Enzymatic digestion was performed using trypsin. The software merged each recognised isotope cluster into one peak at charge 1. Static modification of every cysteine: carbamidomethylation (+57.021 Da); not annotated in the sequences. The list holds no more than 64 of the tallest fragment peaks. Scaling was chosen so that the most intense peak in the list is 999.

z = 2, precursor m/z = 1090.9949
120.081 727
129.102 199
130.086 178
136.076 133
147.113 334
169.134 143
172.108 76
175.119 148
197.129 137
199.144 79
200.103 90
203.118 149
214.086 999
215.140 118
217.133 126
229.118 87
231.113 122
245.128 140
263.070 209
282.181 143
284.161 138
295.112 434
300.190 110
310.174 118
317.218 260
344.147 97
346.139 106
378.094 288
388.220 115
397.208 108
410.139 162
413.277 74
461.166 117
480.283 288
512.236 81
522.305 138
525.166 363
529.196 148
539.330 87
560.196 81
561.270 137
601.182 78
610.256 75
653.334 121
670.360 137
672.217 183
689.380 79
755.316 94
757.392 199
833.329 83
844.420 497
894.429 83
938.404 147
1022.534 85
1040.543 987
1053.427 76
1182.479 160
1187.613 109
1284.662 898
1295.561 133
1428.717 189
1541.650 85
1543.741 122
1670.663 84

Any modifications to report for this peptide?
Yes, this peptide carries oxidation on M2 and oxidation to kynurenine on W15.

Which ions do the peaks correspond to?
{"147.113": "y1", "317.218": "y3", "480.283": "y4", "670.360": "y5", "757.392": "y6", "844.420": "y7", "1040.543": "y9", "1187.613": "y10", "1284.662": "y11", "1428.717": "y13", "1543.741": "y14", "295.112": "b2", "410.139": "b3", "525.166": "b4", "129.102": "y1-H2O", "130.086": "y1-NH3", "300.190": "y3-NH3", "653.334": "y5-NH3", "1022.534": "y9-H2O", "231.113": "b2-CH4SO", "346.139": "b3-CH4SO", "461.166": "b4-CH4SO", "833.329": "b8-CH4SO", "169.134": "int(PV-CO)", "197.129": "int(PV)", "217.133": "int(PF-CO)", "229.118": "int(DL)", "245.128": "int(PF)", "263.070": "int(M(ox)D)", "284.161": "int(PVS)", "344.147": "int(DDL)", "378.094": "int(M(ox)DD)", "561.270": "int(PVSSW(kyn))", "120.081": "imm(F)", "136.076": "imm(Y)"}

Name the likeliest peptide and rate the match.
#1 FM(ox)DDLDGSPFPVSSW(kyn)YGLK, 0.90